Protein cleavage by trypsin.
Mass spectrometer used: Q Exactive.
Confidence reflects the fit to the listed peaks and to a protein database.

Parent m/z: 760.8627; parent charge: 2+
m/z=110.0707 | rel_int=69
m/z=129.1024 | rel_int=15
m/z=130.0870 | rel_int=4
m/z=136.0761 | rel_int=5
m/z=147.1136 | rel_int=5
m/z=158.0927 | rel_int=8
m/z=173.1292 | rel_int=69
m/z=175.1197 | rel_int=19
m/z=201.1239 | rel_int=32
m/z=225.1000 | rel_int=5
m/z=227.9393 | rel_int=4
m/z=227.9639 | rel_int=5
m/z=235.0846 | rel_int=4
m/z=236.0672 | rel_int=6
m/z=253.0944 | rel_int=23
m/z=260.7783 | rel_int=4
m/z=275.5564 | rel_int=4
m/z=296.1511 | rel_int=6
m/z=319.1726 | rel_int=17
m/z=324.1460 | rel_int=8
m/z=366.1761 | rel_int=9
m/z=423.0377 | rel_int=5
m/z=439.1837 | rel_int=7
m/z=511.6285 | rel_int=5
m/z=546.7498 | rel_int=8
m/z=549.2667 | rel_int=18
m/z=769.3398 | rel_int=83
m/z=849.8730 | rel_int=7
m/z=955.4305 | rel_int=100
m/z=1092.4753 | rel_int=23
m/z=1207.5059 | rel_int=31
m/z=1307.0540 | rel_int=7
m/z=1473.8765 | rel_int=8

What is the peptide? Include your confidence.
1) TVIDHWGYTESGR (99%)

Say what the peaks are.
110.0707 imm H, 136.0761 imm Y, 158.0927 y1-NH3, 173.1292 a2, 175.1197 y1, 201.1239 b2, 225.1000 internal-DH-CO, 253.0944 internal-DH, 296.1511 internal-HW-CO, 319.1726 y3, 324.1460 internal-HW, 366.1761 internal-IDH, 546.7498 y9²⁺, 549.2667 y5, 769.3398 y7, 955.4305 y8, 1092.4753 y9, 1207.5059 y10

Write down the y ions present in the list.
y1, y3, y5, y7, y8, y9 and y10.

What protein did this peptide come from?
Efflux ABC transporter, permease protein (FUT82_12180, A0A0B7GW77, Treponema phagedenis), residues 172 to 184.

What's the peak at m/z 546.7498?
The identity of the m/z 546.7498 peak is y9²⁺: the last 9 residues (HWGYTESGR), charge 2+.